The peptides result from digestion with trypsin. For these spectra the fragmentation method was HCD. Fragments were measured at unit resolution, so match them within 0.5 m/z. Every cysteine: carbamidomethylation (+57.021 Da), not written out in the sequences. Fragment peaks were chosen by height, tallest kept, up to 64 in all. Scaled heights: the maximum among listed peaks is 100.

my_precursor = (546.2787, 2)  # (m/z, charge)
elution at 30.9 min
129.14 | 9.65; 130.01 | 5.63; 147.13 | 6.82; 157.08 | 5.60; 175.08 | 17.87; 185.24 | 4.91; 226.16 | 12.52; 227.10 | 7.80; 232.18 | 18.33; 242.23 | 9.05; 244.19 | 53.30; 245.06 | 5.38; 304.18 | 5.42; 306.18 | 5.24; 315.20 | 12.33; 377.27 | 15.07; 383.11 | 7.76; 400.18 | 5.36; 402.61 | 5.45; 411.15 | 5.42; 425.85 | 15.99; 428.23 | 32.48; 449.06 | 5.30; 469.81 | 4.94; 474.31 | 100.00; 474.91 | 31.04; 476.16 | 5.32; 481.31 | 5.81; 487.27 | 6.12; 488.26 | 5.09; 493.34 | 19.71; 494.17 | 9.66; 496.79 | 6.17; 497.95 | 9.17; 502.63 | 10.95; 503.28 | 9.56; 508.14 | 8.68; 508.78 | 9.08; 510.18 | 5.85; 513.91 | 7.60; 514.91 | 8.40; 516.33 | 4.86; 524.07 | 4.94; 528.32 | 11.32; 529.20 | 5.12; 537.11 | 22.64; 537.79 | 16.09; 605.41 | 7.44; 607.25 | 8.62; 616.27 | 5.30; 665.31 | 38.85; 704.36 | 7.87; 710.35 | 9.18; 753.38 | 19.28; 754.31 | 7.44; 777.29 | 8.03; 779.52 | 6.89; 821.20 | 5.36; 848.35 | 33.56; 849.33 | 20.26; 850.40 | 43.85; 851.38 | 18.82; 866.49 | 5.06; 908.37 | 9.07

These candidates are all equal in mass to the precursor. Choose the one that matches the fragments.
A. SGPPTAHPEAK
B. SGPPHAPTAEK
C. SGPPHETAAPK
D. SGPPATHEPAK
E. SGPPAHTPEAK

SGPPHETAAPK (C). Looking at matched b and y ions, we get 8 for A, 10 for B, 16 for C, 10 for D and 8 for E.

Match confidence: 0.99
Fragment assignments: 147.13 = y1 | 244.19 = y2 | 315.20 = y3 | 487.27 = y5 | 616.27 = y6 | 753.38 = y7 | 377.27 = y7++ | 850.40 = y8 | 425.85 = y8++ | 474.31 = y9++ | 242.23 = b3 | 777.29 = b8 | 848.35 = b9 | 129.14 = y1-H2O | 226.16 = y2-H2O | 537.11 = precursor-H2O++ | 754.31 = y7 M+1 | 849.33 = b9 M+1 | 851.38 = y8 M+1